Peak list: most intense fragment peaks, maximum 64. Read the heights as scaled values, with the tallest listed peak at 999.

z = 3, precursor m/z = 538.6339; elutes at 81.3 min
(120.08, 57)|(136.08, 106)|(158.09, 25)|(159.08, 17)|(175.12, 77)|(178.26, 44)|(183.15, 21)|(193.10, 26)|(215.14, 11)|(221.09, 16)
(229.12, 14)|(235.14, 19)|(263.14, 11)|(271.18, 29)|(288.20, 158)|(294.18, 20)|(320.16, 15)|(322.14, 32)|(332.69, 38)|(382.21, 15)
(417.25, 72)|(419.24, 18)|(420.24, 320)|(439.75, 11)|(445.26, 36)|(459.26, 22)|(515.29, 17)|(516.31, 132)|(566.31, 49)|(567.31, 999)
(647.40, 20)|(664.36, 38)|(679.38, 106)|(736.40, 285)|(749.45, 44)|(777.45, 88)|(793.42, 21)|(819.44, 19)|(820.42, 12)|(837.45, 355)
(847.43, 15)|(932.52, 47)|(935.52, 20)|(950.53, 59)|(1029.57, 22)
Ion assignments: 175.12 y1+ +R, 288.20 y2+ +L, 417.25 y3+ +E, 516.31 y4+ +V, 679.38 y5+ +Y, 736.40 y6+ +G, 837.45 y7+ +T, 950.53 y8+ +L, 420.24 b1+ +[TMTpro]-D, 567.31 b2+ +F, 664.36 b3+ +P, 777.45 b4+ +L, 935.52 b6+ +TG, 158.09 y1-NH3+, 271.18 y2-NH3+, 819.44 y7-H2O+, 820.42 y7-NH3+, 932.52 y8-H2O+, 1029.57 y9-H2O+, 515.29 y9-H2O++, 749.45 a4+, 159.08 internal TG, 193.10 internal GY-CO, 215.14 internal LT, 221.09 internal GY, 229.12 internal VE, 235.14 internal YV-CO, 263.14 internal YV, 320.16 internal GYV, 322.14 internal TGY, 120.08 imm. F, 136.08 imm. Y
Best match: [TMTpro]-DFPLTGYVELR - 0.99
Mass error: +0.8 ppm
Intensity explained: 91%
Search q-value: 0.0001
Taxon: Mus musculus
Neutral mass: 1612.880 Da
Residues whose order the peaks leave open: none

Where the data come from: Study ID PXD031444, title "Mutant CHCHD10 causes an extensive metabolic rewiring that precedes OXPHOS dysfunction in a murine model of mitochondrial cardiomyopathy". The sample was sourced from Mus musculus. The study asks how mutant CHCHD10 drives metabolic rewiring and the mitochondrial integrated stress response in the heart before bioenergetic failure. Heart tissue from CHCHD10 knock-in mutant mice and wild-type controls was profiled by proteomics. Experimental condition: material: heart. Proteins were proteolysed with trypsin. The measurements used Orbitrap Fusion Lumos as the mass spectrometer and HCD for fragmentation.